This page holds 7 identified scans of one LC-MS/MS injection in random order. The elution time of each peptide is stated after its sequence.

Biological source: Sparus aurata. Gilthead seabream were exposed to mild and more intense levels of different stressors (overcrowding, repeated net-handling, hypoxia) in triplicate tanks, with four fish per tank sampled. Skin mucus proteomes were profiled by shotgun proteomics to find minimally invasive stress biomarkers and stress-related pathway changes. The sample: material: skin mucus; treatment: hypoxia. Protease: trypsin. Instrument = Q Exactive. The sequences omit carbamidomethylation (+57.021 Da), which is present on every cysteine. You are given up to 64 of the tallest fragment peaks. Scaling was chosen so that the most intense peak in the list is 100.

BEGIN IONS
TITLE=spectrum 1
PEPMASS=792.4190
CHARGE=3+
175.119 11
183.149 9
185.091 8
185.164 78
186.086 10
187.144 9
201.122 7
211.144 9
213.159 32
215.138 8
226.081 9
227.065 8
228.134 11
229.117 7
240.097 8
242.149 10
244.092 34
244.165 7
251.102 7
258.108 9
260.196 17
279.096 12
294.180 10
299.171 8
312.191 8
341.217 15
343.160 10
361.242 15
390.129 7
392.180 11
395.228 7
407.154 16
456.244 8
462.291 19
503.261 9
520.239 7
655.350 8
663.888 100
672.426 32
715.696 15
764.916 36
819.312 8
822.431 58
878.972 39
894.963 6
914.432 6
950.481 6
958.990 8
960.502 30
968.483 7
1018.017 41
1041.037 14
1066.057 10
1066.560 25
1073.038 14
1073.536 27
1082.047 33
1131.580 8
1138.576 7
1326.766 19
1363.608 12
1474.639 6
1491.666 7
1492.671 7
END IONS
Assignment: IVQDYLDSDPSGRSGIPITTIK
Conf.: 99%
Fragment annotation:
663.888  y13++
185.164  a2
822.431  y16++
1018.017  y19++
878.972  y17++
764.916  y15++
244.092  int QD
1082.047  y20++
213.159  b2
672.426  y6
960.502  y18++
1073.536  y20-NH3++
462.291  y4
1326.766  y13
260.196  y2
407.154  int QDY
361.242  y3
341.217  b3
1073.038  y20-H2O++
279.096  int DY
228.134  int VQ
392.180  int DYL
294.180  int PIT-H2O
343.160  int VQD
187.144  int IT-CO
183.149  int IP-CO
211.144  int IP
456.244  b4
312.191  int PIT
1131.580  y21++
215.138  int IT
185.091  int PS
251.102  int DY-CO
229.117  int LD
201.122  int LD-CO
520.239  int QDYL
Retention time: 100.0 min

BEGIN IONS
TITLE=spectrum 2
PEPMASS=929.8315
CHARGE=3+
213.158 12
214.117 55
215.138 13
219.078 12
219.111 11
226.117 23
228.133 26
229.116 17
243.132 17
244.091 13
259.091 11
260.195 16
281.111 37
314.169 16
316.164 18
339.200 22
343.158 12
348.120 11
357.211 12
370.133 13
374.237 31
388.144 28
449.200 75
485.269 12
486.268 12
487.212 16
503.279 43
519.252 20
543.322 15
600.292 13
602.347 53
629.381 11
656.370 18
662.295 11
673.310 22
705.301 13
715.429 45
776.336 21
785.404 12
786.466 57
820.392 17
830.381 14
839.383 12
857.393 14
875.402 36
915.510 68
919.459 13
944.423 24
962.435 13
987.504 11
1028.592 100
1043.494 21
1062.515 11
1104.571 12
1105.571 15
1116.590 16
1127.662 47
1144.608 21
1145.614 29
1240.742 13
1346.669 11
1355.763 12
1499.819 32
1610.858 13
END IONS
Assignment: NVSTSTDAVSVVQGSDLVIEAIVENLK
Conf.: 90%
Fragment annotation:
1028.592  y9
915.510  y8
786.466  y7
214.117  b2
602.347  y5
1127.662  y10
715.429  y6
503.279  y4
875.402  b9
1499.819  y14
374.237  y3
388.144  int QGSD
228.133  int VQ
944.423  b10-H2O
776.336  b8
1043.494  b11-H2O
243.132  int IE
229.116  int DL
314.169  int IEA
260.195  y2
857.393  b9-H2O
215.138  int IE-CO
244.091  int EN
705.301  b7
962.435  b10
1240.742  y11
1610.858  y15-NH3
1355.763  y12
357.211  y3-NH3
343.158  int VEN
485.269  y4-H2O
213.158  int LV
Retention time: 153.3 min

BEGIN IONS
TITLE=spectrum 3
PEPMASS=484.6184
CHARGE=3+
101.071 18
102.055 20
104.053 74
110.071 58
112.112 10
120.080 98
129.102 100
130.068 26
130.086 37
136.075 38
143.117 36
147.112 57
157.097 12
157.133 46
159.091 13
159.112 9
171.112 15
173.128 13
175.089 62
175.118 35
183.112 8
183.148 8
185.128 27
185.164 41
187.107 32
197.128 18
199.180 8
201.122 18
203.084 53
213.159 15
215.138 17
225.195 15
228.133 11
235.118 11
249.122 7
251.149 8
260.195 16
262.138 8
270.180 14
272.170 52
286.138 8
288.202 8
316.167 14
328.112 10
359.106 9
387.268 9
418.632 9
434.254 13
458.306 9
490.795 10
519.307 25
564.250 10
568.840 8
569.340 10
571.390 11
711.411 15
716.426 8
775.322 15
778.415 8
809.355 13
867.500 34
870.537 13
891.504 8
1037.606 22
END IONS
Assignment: MALVGLGVNHTVLK
Conf.: 99%
Fragment annotation:
129.102  y1-H2O
104.053  immonium M
175.089  a2
110.071  immonium H
147.112  y1
203.084  b2
130.086  y1-NH3
867.500  y8
519.307  y10++
1037.606  y10
260.195  y2
711.411  y6
316.167  b3
270.180  int LVG
434.254  y8++
228.133  int GLG
569.340  y11++ 13C
490.795  y9++
568.840  y11++
Retention time: 100.5 min

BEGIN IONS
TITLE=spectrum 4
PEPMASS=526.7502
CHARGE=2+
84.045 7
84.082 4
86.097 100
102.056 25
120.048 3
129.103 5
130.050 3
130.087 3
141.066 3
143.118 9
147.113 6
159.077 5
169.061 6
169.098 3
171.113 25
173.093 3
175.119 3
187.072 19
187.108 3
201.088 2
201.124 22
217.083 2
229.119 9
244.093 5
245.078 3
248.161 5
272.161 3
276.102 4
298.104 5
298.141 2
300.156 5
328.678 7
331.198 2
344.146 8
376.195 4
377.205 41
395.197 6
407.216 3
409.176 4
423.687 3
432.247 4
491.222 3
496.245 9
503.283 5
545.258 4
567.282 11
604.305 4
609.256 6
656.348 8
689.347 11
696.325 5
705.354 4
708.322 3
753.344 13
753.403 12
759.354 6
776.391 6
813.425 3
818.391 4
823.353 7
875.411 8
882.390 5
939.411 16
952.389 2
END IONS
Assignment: LGEGEATM(+15.99)TK
Conf.: 99%
Fragment annotation:
86.097  immonium L/I
102.056  immonium E
171.113  b2
187.072  int GE
939.411  y9
753.344  y7
689.347  y7-CH4SO
567.282  y5
496.245  y4
143.118  a2
875.411  y9-CH4SO
84.045  immonium E-H2O
395.197  y3
147.113  y1
169.061  int GE-H2O
248.161  y2
244.093  int GEG
300.156  b3
503.283  y5-CH4SO
882.390  y8
159.077  int GE-CO
696.325  y6
129.103  y1-H2O
818.391  y8-CH4SO
432.247  y4-CH4SO
84.082  immonium K-NH3
272.161  a3
130.087  y1-NH3
173.093  int AT
331.198  y3-CH4SO
201.088  int EA
Probably mixed in: VEDVAEM(+15.99)DK/2 at m/z 526.23, with b2 229.119, b3 344.146, y3 409.176, y5 609.256, y6 708.322, y7 823.353, y8 952.389
Retention time: 19.8 min

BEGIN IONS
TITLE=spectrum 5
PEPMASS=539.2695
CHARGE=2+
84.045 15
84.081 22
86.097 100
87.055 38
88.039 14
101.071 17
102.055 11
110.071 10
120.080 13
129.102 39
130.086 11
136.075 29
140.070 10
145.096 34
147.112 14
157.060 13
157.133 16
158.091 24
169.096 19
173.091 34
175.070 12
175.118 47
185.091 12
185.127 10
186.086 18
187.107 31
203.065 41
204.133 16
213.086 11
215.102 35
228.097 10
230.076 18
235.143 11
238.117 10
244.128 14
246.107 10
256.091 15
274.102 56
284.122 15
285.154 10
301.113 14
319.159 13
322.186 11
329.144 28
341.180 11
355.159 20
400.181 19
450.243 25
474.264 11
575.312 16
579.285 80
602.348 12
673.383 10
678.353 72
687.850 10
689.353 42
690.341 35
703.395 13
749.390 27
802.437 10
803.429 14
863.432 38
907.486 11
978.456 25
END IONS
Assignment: VDNAVEQFR
Conf.: 99%
Fragment annotation:
579.285  y4
678.353  y5
175.118  y1
863.432  y7
87.055  immonium N
215.102  b2
187.107  a2
329.144  b3
749.390  y6
978.456  y8
450.243  y3
158.091  y1-NH3
400.181  b4
101.071  immonium Q
84.045  immonium E-H2O
301.113  int DNA
88.039  immonium D
120.080  immonium F
102.055  immonium E
322.186  y2
285.154  int NAV
Retention time: 40.4 min

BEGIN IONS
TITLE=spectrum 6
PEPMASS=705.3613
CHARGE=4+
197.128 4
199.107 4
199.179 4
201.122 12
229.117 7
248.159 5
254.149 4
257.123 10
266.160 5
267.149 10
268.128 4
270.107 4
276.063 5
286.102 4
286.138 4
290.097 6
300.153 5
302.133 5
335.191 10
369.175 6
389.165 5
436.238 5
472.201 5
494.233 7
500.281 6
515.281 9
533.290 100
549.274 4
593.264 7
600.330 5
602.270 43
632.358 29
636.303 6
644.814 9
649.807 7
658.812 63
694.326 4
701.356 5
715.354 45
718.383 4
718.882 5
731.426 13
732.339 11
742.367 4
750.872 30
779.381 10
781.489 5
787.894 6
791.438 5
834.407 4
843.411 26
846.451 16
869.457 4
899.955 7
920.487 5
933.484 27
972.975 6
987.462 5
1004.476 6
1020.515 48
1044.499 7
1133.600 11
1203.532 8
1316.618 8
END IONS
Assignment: KHHAEEPSATDLLAGQLSSDVVPTSTK
Conf.: 99%
Fragment annotation:
533.290  y5
658.812  b12++
1020.515  y10
715.354  b13++
602.270  b11++
750.872  b14++
632.358  y6
933.484  y9
843.411  b16++
846.451  y8
731.426  y7
201.122  int LS
732.339  b6
1133.600  y11
779.381  b15++
257.123  int AGQ
267.149  y5++
335.191  y3
515.281  y5-H2O
1203.532  b11
1316.618  b12
649.807  b12-H2O++
1044.499  b20++
593.264  b11-H2O++
229.117  b4-NH3++
494.233  b9++
899.955  b17++
290.097  int SSD
302.133  int SDV
436.238  y4
266.160  b2
389.165  int SSDV
472.201  int PSATD
248.159  y2
987.462  b9
197.128  int VP
268.128  int PTS-H2O
834.407  b16-H2O++
286.138  int PTS
199.107  int PT
Retention time: 120.5 min

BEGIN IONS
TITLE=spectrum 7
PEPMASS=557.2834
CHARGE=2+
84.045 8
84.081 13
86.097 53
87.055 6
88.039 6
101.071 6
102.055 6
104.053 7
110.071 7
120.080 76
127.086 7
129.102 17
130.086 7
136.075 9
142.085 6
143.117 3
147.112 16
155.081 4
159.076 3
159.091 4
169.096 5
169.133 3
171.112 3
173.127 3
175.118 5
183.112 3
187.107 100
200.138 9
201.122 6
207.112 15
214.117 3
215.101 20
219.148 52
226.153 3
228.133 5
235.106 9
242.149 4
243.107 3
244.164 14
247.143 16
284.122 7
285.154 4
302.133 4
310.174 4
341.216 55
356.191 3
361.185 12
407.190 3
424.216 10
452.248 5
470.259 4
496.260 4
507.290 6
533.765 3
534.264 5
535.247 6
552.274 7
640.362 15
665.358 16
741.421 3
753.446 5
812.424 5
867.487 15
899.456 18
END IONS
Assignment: DVSFLQNYK
Conf.: 99%
Fragment annotation:
187.107  a2
120.080  immonium F
86.097  immonium L/I
215.101  b2
899.456  y7
129.102  y1-H2O
665.358  y5
147.112  y1
207.112  int SF-CO
84.081  immonium K-NH3
424.216  y3
136.075  immonium Y
235.106  int SF
84.045  immonium Q-NH3
130.086  y1-NH3
284.122  b3-H2O
552.274  y4
535.247  y4-NH3
88.039  a1
101.071  immonium Q
87.055  immonium N
534.264  y4-H2O
812.424  y6
310.174  y2
302.133  b3
242.149  int LQ
243.107  int QN
356.191  int LQN
407.190  y3-NH3
Probably mixed in: FVNLGIEPPK/2 at m/z 557.32, with y2 244.164, b2 247.143, y3 341.216, b3 361.185, y4 470.259, y6 640.362, y7 753.446, y8 867.487
Retention time: 85.4 min